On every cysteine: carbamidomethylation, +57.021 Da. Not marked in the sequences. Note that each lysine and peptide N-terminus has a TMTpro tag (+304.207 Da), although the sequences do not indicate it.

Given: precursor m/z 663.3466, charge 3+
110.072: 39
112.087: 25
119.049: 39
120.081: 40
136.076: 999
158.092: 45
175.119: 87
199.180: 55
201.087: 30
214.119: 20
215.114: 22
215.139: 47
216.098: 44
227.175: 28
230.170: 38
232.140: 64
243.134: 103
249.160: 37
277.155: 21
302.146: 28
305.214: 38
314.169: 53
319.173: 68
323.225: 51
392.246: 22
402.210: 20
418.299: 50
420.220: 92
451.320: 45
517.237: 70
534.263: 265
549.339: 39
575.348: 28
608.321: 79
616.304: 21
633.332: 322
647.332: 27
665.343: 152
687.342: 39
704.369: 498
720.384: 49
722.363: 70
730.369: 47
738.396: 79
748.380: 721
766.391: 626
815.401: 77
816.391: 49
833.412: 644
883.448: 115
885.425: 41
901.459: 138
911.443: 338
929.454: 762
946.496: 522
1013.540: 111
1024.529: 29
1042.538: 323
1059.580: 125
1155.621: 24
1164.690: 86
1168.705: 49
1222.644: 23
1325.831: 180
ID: SDTGTYIIEAVNTSGR [high, 99%]
Monoisotopic mass: 1987.0183 Da | Explained intensity: 88% | Protein match: Titin (TTN, A0A9F5I8Y1) | Position in protein: 13048-13063 | Species: Python bivittatus | Precursor neutral mass: 1987.018 Da | Order taken from the database: D2-T3
Ions assigned: 112.087: Imm-R-NH3, 136.076: Imm-Y, 158.092: y1-NH3, 175.119: y1, 199.180: II-CO internal, 201.087: EA internal, 214.119: VN internal, 215.114: y2-NH3, 215.139: IE-CO internal, 216.098: NT internal, 227.175: II internal, 232.140: y2, 243.134: IE internal, 249.160: YI-CO internal, 277.155: YI internal, 302.146: y3-NH3, 305.214: intact tag, 314.169: IEA internal, 319.173: y3, 392.246: b1, 402.210: y4-H2O, 420.220: y4, 517.237: y5-NH3, 534.263: y5, 608.321: b3, 616.304: y6-NH3, 633.332: y6, 647.332: b4-H2O, 665.343: b4, 687.342: y7-NH3, 704.369: y7, 738.396: a5, 748.380: b5-H2O, 766.391: b5, 815.401: y8-H2O, 816.391: y8-NH3, 833.412: y8, 901.459: a6, 911.443: b6-H2O, 929.454: b6, 946.496: y9, 1024.529: b7-H2O, 1042.538: b7, 1059.580: y10, 1155.621: b8, 1222.644: y11

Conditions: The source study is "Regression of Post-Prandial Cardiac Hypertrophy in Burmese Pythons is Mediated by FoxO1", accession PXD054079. Sample origin: Python bivittatus. The digesting enzyme was trypsin. Mass spectrometer: Q Exactive HF-X. Processing: isotope clusters collapsed and converted to charge 1; other peaks left as measured.